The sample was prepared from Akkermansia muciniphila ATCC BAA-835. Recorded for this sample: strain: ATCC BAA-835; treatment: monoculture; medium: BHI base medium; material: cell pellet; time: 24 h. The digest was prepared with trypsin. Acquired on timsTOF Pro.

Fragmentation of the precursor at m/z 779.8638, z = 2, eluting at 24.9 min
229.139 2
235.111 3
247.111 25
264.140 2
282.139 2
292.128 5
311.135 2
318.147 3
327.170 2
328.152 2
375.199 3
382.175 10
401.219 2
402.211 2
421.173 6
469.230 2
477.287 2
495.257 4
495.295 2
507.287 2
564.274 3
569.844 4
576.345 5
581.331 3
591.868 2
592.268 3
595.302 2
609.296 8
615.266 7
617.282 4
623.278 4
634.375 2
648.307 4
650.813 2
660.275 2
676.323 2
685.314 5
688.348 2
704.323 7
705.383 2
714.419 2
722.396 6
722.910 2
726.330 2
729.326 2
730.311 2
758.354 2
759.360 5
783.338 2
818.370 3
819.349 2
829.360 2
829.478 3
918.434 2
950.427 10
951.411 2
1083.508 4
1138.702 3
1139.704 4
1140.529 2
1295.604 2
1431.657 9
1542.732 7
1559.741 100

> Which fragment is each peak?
{"247.111": "y2", "382.175": "b3", "950.427": "y9", "609.296": "b5", "495.257": "b4", "623.278": "y6", "1083.508": "b9", "592.268": "b5-17", "235.111": "b2", "818.370": "b7-17", "375.199": "FLN internal", "318.147": "y3", "1140.529": "b10", "918.434": "b8-18", "688.348": "b6-18", "1295.604": "b12-17"}

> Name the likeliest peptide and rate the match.
AYFLNPETFGTAPM, very strong, 99%

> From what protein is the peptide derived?
Alpha-glucan phosphorylase (Amuc_0235, B2UMC9), residues 116 to 129.

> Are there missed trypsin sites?
Count: 0.